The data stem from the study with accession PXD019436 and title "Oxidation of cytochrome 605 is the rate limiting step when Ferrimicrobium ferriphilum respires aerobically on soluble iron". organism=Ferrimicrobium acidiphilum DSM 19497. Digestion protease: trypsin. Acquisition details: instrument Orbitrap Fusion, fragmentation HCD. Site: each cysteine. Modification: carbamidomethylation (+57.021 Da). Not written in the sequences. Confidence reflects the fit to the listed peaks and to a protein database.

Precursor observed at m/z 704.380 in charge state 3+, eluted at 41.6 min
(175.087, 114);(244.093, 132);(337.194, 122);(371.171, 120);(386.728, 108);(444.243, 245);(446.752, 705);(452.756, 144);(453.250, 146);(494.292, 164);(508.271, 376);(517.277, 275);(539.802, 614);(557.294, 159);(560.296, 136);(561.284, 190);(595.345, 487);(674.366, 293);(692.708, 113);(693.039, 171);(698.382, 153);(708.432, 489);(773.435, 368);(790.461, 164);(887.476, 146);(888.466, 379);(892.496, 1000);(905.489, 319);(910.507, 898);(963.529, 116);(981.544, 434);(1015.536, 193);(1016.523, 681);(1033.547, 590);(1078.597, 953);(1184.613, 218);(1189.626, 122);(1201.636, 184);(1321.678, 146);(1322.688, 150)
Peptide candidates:
#1 QALQHLVDQPAW[Oxidation]ITSFLK (0.40)
Labelled peaks: 892.496 [y_7-18], 1078.597 [y_9], 910.507 [y_7], 446.752 [y_7-18(2+)], 1016.523 [b_9-17], 539.802 [y_9(2+)], 1033.547 [b_9], 708.432 [y_6], 595.345 [y_5], 981.544 [y_8], 888.466 [b_8-17], 508.271 [b_9-18(2+)], 773.435 [b_7-17], 905.489 [b_8], 674.366 [b_6-17], 517.277 [b_9(2+)], 444.243 [b_8-18(2+)], 1184.613 [b_11-17], 1015.536 [b_9-18], 561.284 [b_5-17], 1201.636 [b_11], 790.461 [b_7], 557.294 [b_10-17(2+)], 698.382 [prec-18(3+)], 1322.688 [y_11 iso1], 887.476 [b_8-18], 1321.678 [y_11], 453.250 [b_8(2+)], 560.296 [b_5-18], 244.093 [int(DQ)], 1189.626 [y_10-17], 337.194 [b_6-18(2+)], 371.171 [int(PAW[Oxidation])], 963.529 [y_8-18], 386.728 [b_7-18(2+)]